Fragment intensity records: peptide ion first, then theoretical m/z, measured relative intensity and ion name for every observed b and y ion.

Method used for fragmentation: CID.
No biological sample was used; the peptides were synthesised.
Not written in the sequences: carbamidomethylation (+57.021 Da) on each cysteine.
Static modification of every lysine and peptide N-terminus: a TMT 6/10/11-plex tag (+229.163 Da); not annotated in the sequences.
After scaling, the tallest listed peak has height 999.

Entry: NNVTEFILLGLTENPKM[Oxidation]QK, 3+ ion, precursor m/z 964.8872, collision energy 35
934.483,999 b6
376.276,555 y1
1047.567,555 b7
1160.651,555 b8
923.547,444 y12(2+)
1105.680,444 y5
781.952,333 y9(2+)
787.415,333 b5
810.463,333 y10(2+)
1219.723,333 y6
1273.735,333 b9
1275.224,333 y18(2+)
1330.757,333 b10
553.344,222 y5(2+)
557.324,222 b3
610.365,222 y6(2+)
725.410,222 y8(2+)
867.005,222 y11(2+)
1121.646,222 b16(2+)
1168.669,222 y16(2+)
1218.203,222 y17(2+)
1259.193,222 b18(2+)
1348.766,222 y7
1449.814,222 y8
1787.974,222 b14
458.256,111 b2
504.334,111 y2
658.372,111 b4
1008.628,111 y4
1118.145,111 y15(2+)
1195.164,111 b17(2+)
1443.841,111 b11
1619.919,111 y10

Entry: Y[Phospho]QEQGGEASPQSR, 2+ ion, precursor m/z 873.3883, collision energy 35
487.262,999 y4
1101.445,999 b7
645.331,959 y6
574.294,859 y5
1172.482,799 b8
858.360,749 b4
730.301,669 b3
1016.476,609 y10
888.417,509 y9
831.396,460 y8
1259.514,320 b9
473.200,240 b1
915.381,220 b5
601.258,200 b2
774.374,190 y7
972.403,190 b6
1273.577,190 y12
1145.518,180 y11
1484.626,130 b11
573.263,90 y11(2+)
1571.658,80 b12
444.712,70 y9(2+)
262.151,50 y2
390.210,50 y3
1356.567,30 b10
416.201,20 y8(2+)
323.169,10 y6(2+)

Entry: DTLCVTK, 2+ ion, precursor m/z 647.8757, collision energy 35
736.422,999 y4
477.323,909 y2
950.554,759 y6
345.197,649 b1
719.360,629 b4
376.276,559 y1
559.329,559 b3
576.392,519 y3
818.428,500 b5
446.245,480 b2
849.507,480 y5
919.476,340 b6
475.781,50 y6(2+)
425.257,20 y5(2+)

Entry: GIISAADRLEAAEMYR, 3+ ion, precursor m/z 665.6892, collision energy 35
569.787,999 y9(2+)
763.922,529 b13(2+)
829.443,480 b14(2+)
857.493,430 b7
628.364,350 b10(2+)
910.974,340 b15(2+)
740.340,320 y6
469.223,270 y3
507.301,200 b8(2+)
600.392,200 b4
699.401,200 b12(2+)
798.396,180 y14(2+)
742.466,170 b6
741.854,160 y13(2+)
982.466,160 y8
869.382,150 y7
513.360,110 b3
400.276,90 b2
563.843,90 b9(2+)
671.429,80 b5
854.938,80 y15(2+)
627.301,60 y10(2+)
287.192,50 b1
598.265,50 y4
338.182,30 y2
491.737,30 y8(2+)
698.338,30 y12(2+)
1138.567,20 y9
435.195,10 y7(2+)

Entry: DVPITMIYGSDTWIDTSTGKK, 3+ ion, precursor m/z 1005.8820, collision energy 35
1286.690,999 y19(2+)
540.345,671 y6(2+)
886.491,611 b6
1194.709,507 y7
978.635,492 y5
797.964,403 y10(2+)
444.266,388 b2
927.504,358 y13(2+)
1079.682,358 y6
1307.793,358 y8
345.197,343 b1
1421.718,343 b11
376.276,313 y1
654.402,313 b4
755.450,313 b5
1181.622,298 y17(2+)
891.603,283 y4
1162.638,268 b8
790.555,239 y3
1065.578,209 y15(2+)
1320.685,209 b20(2+)
747.440,179 y9(2+)
541.318,149 b3
898.993,149 y12(2+)
1854.001,134 y13
597.858,119 y7(2+)
1131.098,104 y16(2+)
1219.659,104 b9
1306.691,104 b10
1493.873,104 y9
489.821,89 y5(2+)
1009.036,89 y14(2+)
446.305,75 y4(2+)
733.534,75 y2
1336.224,75 y20(2+)
1522.766,75 b12
1594.921,75 y10
1936.956,75 b15
1238.164,45 y18(2+)
1709.947,45 y11
395.781,30 y3(2+)
1708.845,30 b13
1796.979,30 y12
1821.929,30 b14
367.270,15 y2(2+)